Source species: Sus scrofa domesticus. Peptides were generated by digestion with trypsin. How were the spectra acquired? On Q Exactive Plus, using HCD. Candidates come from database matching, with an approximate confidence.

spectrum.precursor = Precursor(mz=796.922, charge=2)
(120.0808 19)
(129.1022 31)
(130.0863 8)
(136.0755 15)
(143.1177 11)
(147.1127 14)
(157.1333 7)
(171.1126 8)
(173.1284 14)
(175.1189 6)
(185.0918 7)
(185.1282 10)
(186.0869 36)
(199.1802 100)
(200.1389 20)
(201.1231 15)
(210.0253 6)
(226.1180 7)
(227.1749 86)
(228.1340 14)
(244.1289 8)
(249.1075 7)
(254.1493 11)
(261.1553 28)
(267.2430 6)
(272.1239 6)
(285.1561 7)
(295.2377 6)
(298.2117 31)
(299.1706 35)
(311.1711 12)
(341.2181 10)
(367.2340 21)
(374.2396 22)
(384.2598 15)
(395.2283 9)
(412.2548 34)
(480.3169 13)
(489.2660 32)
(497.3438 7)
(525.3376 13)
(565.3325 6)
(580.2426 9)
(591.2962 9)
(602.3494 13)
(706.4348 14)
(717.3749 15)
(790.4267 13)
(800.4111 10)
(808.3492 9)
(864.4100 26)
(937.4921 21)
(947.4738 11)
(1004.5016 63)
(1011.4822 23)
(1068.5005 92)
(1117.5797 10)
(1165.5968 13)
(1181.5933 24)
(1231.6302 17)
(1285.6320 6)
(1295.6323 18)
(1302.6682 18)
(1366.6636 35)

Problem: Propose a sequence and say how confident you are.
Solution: ILANLGFM[Oxidation]DIDLNK (confident)

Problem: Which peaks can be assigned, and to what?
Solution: 199.18 = a2; 1068.50 = y9; 227.17 = b2; 1004.50 = y9-CH4SO; 186.09 = AN internal; 1366.66 = y12; 299.17 = LAN internal; 412.25 = b4; 489.27 = y4; 298.21 = b3; 129.10 = y1-H2O; 261.16 = y2; 864.41 = y7; 1181.59 = y10; 1011.48 = y8; 374.24 = y3; 200.14 = NL-CO internal; 120.08 = imm F; 1295.63 = y11; 1302.67 = y12-CH4SO; 1231.63 = y11-CH4SO; 384.26 = a4; 717.37 = y6; 147.11 = y1; 228.13 = NL internal; 602.35 = y5; 525.34 = b5; 143.12 = LG-CO internal; 1117.58 = y10-CH4SO; 800.41 = y7-CH4SO; 185.13 = LA internal; 591.30 = y10^2+; 395.23 = b4-NH3; 130.09 = y1-NH3; 244.13 = y2-NH3; 171.11 = LG internal; 497.34 = a5; 157.13 = LA-CO internal; 285.16 = NLG internal; 565.33 = b6-NH3

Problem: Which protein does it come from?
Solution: Glutamate receptor (GRIA1, A0A8D1UTC3), residues 229 to 242; number of other genes with the same peptide: 3.

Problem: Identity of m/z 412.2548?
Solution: That's b4 at m/z 412.2548, in other words the first 4 residues (ILAN), charge 1+.

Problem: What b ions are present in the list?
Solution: b2, b3, b4 and b5.

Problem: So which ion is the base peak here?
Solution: m/z: 199.1802 | Ion: a2 | Description: the first 2 residues (IL), charge 1+, minus CO